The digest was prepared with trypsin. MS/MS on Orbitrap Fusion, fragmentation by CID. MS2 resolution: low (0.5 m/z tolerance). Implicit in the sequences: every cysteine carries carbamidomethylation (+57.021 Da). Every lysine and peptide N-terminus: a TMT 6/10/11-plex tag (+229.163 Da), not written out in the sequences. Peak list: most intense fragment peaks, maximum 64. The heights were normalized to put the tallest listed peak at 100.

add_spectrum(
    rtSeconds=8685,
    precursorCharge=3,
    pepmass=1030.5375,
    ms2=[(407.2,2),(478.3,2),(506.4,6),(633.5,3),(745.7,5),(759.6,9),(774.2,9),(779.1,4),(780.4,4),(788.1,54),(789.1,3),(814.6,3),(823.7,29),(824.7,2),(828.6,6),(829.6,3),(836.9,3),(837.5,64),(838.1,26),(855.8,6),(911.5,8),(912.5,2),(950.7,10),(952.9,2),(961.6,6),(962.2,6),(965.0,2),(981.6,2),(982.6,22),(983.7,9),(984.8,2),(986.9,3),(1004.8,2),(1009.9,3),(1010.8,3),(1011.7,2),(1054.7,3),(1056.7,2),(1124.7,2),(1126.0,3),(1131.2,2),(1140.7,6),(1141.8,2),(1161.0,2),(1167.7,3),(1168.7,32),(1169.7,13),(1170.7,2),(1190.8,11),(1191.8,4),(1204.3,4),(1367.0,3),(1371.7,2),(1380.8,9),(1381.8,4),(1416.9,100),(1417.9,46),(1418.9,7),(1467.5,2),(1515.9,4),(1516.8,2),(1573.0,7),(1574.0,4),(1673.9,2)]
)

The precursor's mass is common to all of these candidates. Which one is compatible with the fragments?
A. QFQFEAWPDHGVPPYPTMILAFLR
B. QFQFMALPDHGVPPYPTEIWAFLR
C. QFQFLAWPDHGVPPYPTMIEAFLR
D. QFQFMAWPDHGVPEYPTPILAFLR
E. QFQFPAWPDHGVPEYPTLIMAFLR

The answer is D. The b and y ions that match come to 12 for A, 9 for B, 7 for C, 22 for D and 6 for E.

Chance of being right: 0.99
Ion assignments: 506.4 -> y4 | 1190.8 -> y10 | 1416.9 -> y12 | 1515.9 -> y13 | 1573.0 -> y14 | 855.8 -> y15²⁺ | 961.6 -> y17²⁺ | 1054.7 -> y18²⁺ | 1367.0 -> y23²⁺ | 633.5 -> b3 | 780.4 -> b4 | 911.5 -> b5 | 982.6 -> b6 | 1168.7 -> b7 | 1380.8 -> b9 | 759.6 -> b10²⁺ | 788.1 -> b11²⁺ | 1673.9 -> b12 | 837.5 -> b12²⁺ | 950.7 -> b14²⁺ | 1131.2 -> b17²⁺ | 1140.7 -> a7 | 912.5 -> b5 M+1 | 983.7 -> b6 M+1 | 1169.7 -> b7 M+1 | 1191.8 -> y10 M+1 | 1381.8 -> b9 M+1 | 1417.9 -> y12 M+1 | 1516.8 -> y13 M+1 | 1574.0 -> y14 M+1